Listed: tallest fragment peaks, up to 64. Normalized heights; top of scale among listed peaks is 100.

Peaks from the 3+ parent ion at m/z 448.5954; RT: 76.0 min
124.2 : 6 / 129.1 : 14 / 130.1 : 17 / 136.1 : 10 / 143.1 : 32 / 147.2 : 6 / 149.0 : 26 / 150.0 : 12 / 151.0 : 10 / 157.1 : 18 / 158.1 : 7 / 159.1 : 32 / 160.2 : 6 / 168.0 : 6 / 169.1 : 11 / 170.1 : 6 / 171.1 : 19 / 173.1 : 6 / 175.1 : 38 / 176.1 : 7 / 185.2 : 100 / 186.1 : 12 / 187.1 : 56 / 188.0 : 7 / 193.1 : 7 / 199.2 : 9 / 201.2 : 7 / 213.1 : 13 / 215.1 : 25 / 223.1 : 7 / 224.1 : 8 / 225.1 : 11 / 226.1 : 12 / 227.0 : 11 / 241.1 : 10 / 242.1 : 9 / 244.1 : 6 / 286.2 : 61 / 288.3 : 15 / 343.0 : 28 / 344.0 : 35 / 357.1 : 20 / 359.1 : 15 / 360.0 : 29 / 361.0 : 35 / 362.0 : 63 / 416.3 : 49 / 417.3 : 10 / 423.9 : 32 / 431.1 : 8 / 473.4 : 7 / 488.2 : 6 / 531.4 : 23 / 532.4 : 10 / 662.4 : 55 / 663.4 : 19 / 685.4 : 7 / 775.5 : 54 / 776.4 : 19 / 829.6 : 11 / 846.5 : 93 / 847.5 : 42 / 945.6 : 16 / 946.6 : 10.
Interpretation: LVDAVALMDKLR
Assignment confidence: very strong
Close rivals: none in contention
Elemental formula: C59H106N16O17S; Bond coverage: 9 of 11; Protein: Nucleoside triphosphate pyrophosphohydrolase (mazG, A0R3C4); Organism: Mycolicibacterium smegmatis; Neutral mass: 1342.764 Da; Residues the ladder does not order: L1-V2, D3-A4
Peak labels: y1 = 175.1, y2 = 288.3, y3 = 416.3, y4 = 531.4, y5 = 662.4, y6 = 775.5, y7 = 846.5, y7^2+ = 423.9, y8 = 945.6, y8^2+ = 473.4, b2 = 213.1, y1-18 = 157.1, a2 = 185.2, y3 isotope = 417.3, y4 isotope = 532.4, y5 isotope = 663.4, y6 isotope = 776.4, y7 isotope = 847.5, y8 isotope = 946.6

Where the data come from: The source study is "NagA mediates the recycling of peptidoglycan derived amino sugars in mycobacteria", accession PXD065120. Source species: Mycolicibacterium smegmatis. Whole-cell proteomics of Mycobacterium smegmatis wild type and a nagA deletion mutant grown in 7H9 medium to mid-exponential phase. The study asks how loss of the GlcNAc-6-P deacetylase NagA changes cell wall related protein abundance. The sample: material: whole cells; medium: Middlebrook 7H9; time: mid-exponential phase (OD600 0.8); genotype: wild type. The digestion used trypsin. Mass spectrometer used: Orbitrap Fusion. Fragment tolerance: 0.5 m/z.